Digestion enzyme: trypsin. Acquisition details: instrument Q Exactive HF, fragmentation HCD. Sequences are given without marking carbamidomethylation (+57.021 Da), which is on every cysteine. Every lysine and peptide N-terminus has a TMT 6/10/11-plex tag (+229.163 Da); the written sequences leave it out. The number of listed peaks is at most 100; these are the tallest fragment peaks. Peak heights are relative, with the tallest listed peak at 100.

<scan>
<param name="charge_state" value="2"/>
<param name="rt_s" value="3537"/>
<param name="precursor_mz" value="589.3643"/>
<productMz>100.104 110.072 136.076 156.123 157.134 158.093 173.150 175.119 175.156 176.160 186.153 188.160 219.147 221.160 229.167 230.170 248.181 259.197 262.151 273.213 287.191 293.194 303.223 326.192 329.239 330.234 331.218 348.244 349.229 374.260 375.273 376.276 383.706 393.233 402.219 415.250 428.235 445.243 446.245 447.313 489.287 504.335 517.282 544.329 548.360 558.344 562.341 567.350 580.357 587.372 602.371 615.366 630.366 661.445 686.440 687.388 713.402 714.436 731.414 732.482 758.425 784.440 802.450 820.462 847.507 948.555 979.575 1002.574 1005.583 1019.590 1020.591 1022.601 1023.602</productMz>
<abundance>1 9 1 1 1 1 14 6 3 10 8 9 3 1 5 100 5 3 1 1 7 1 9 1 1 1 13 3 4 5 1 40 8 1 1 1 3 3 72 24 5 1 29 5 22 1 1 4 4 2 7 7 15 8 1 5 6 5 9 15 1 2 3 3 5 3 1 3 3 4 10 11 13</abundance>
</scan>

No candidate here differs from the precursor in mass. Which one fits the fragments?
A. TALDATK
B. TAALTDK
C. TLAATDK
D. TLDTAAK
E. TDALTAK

Answer: E
Matched b and y ions by option: 6 for A, 4 for B, 4 for C, 6 for D and 12 for E.

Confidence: 99%
Marked peaks: 230.170 (intact tag), 303.223 (a1), 331.218 (b1), 376.276 (y1), 415.250 (y6-H2O^2+), 428.235 (b2-H2O), 446.245 (b2), 447.313 (y2), 489.287 (a3), 517.282 (b3), 548.360 (y3), 580.357 (prec-H2O^2+), 602.371 (a4), 630.366 (b4), 661.445 (y4), 713.402 (b5-H2O), 731.414 (b5), 732.482 (y5), 784.440 (b6-H2O), 802.450 (b6), 847.507 (y6)